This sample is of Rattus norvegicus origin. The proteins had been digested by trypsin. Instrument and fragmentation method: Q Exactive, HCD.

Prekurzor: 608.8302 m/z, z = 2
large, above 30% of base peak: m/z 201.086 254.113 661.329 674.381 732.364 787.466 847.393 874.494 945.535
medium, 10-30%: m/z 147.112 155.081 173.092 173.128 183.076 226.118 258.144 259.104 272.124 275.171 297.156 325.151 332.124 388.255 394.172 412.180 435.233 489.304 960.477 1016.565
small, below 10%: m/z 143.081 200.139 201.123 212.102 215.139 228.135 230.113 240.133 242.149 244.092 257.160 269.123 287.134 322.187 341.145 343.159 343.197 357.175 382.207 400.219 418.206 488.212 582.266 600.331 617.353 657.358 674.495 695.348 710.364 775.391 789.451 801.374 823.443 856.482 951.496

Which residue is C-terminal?
Lysine, i.e. K.

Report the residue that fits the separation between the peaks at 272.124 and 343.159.
The gap amounts to 71.035; the matching residue is alanine (A) at residue mass 71.037.

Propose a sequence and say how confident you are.
EAAASLGQTLQK - 0.99

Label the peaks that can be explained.
143.081 is AA internal; 147.112 is y1; 173.092 is a2; 173.128 is SL-CO internal; 183.076 is b2-H2O; 201.086 is b2; 201.123 is SL internal; 212.102 is QT-H2O internal; 215.139 is TL internal; 230.113 is QT internal; 242.149 is LQ internal; 254.113 is b3-H2O; 257.160 is y2-H2O; 258.144 is y2-NH3; 269.123 is GQT-H2O internal; 272.124 is b3; 275.171 is y2; 287.134 is GQT internal; 325.151 is b4-H2O; 343.159 is b4; 343.197 is QTL internal; 388.255 is y3; 400.219 is LGQT internal; 412.180 is b5-H2O; 489.304 is y4; 600.331 is y5-NH3; 657.358 is y6-NH3; 674.381 is y6; 787.466 is y7; 856.482 is y8-H2O; 874.494 is y8; 945.535 is y9; 1016.565 is y10

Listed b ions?
b2, b3 and b4.

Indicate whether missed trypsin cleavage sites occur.
It has none.

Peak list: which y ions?
y1, y2, y3, y4, y6, y7, y8, y9 and y10.